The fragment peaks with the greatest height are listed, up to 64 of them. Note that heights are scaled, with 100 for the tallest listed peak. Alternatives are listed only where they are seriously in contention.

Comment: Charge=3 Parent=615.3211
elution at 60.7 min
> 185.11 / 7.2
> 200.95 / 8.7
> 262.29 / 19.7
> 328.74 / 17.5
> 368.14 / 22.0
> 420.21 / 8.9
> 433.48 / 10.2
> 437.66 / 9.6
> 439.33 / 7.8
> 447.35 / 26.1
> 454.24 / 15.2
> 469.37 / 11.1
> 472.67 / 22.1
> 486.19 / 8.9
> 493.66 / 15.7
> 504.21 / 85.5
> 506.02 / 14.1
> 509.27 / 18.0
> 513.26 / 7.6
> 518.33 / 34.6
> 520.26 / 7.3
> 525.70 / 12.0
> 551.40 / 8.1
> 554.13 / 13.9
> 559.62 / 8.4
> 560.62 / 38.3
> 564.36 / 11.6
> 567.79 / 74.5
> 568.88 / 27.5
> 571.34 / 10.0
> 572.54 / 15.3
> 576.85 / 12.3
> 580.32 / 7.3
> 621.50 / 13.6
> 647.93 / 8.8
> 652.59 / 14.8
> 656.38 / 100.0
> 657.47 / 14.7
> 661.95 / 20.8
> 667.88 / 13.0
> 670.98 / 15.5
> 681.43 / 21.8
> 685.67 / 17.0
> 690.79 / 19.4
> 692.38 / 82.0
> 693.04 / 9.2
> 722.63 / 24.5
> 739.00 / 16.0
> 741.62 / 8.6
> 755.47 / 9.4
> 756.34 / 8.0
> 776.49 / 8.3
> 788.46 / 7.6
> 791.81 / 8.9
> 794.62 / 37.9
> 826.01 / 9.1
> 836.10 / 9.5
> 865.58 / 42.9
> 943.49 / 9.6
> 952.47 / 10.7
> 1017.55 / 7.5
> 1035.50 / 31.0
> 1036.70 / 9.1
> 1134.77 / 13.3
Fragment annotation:
262.29,y2
447.35,y4
504.21,y5
692.38,y7
525.70,y11++
739.00,y15++
368.14,b5
439.33,b6
681.43,b8
794.62,b9
865.58,b10
433.48,b10++
952.47,b11
576.85,b13++
670.98,b15++
776.49,b9-H2O
518.33,b12-H2O++
567.79,b13-H2O++
661.95,b15-H2O++
ID: AGPAAAELLASTVSTGGQSR [very strong, 99%]
Calculated mass: 1842.9436 Da
Precursor error: -1.1 ppm
Share of listed intensity explained: 45%
Cleavages seen: 10 of 19
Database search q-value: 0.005
Residues the ladder does not order: A1-A5, E7-L8, T12-V13, S14-T15, G17-Q18, S19-R20

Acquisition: The sample analysed here came from Sus scrofa domesticus. Digest: trypsin. Mass spectrometer: LTQ Orbitrap Velos. Fragmentation method: CID. Fragments were measured at unit resolution, so match them within 0.5 m/z.